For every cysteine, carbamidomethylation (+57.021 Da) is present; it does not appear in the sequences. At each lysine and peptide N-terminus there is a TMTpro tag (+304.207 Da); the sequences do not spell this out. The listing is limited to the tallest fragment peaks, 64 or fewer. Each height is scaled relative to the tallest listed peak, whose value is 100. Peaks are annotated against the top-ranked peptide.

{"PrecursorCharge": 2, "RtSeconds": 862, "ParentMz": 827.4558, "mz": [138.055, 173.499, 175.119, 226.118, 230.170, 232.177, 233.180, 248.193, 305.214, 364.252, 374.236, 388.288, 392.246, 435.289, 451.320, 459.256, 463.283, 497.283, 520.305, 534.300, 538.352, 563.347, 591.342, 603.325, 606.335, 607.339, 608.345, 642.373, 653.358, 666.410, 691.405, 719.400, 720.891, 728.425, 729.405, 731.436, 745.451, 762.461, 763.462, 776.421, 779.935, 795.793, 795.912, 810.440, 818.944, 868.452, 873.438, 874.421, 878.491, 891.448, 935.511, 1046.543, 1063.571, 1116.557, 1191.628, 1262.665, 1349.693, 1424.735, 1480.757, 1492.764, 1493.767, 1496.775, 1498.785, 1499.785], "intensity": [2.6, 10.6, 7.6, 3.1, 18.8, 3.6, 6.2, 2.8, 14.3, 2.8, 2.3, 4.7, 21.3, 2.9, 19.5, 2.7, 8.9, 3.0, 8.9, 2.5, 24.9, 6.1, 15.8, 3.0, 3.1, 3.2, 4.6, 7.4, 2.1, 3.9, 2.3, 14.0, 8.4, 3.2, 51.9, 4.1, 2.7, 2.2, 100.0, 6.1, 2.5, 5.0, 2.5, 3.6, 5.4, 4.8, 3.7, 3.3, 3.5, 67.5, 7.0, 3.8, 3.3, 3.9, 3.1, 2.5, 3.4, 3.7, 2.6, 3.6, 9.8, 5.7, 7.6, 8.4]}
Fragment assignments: 451.32 is y1 | 538.35 is y2 | 666.41 is y3 | 763.46 is y4 | 878.49 is y5 | 935.51 is y6 | 1063.57 is y7 | 1191.63 is y9 | 1262.67 is y10 | 392.25 is b1 | 463.28 is b2 | 520.31 is b3 | 591.34 is b4 | 719.40 is b5 | 776.42 is b6 | 891.45 is b7 | 1116.56 is b9 | 745.45 is y4-H2O | 459.26 is y6-H2O^2+ | 1046.54 is y7-NH3 | 873.44 is b7-H2O | 874.42 is b7-NH3 | 364.25 is a1 | 435.29 is a2 | 563.35 is a4 | 691.41 is a5 | 818.94 is prec-NH3^2+ | 226.12 is int. PQ | 305.21 is whole tag
Assignment: SAGAQGDPQSK [0.99]
Bond coverage: 10 of 10
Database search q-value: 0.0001
Source protein: IQ motif and SEC7 domain-containing protein 3 (Iqsec3, Q76M68)
Residues: 1008-1018
Taxon: Rattus norvegicus
Order not fixed by the main ion series: none

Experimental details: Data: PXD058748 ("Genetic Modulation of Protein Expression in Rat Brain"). This sample is of Rattus norvegicus origin. Recorded for this sample: material: whole brain. Proteolysis was carried out with trypsin. Instrument used: Orbitrap Fusion. Fragmentation used: HCD.